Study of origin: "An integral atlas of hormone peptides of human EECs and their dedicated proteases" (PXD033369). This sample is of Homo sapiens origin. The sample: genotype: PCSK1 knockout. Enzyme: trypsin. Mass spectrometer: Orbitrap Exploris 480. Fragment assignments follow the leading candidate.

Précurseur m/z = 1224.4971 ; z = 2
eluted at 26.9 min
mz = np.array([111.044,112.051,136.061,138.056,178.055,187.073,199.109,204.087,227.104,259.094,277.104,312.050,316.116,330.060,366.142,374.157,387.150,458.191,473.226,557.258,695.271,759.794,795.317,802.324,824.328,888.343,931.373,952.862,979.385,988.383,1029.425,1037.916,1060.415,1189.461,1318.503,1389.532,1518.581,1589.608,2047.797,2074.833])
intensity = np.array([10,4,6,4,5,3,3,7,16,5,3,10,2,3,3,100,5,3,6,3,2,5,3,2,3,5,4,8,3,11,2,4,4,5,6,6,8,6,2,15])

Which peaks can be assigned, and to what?
277.104 y2, 374.157 y3, 473.226 y4, 802.324 b6, 931.373 b7, 1060.415 b8, 1189.461 b9, 1318.503 b10, 1389.532 b11, 695.271 b11^2+, 1518.581 b12, 759.794 b12^2+, 1589.608 b13, 795.317 b13^2+, 888.343 b15^2+, 952.862 b16^2+, 988.383 b17^2+, 2074.833 b18, 1037.916 b18^2+, 259.094 y2-18, 979.385 b17-18^2+, 187.073 internal-GE, 199.109 internal-PE-28, 227.104 internal-PE, 316.116 internal-GEE, 387.150 internal-EAGE

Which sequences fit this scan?
REEEEEEEEEAEAGEEAVPEE [almost certain]

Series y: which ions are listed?
y2, y3 and y4.

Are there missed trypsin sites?
Cleavage was missed after R1, for a total of 1.

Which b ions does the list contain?
b6, b7, b8, b9, b10, b11, b12, b13, b15, b16, b17 and b18.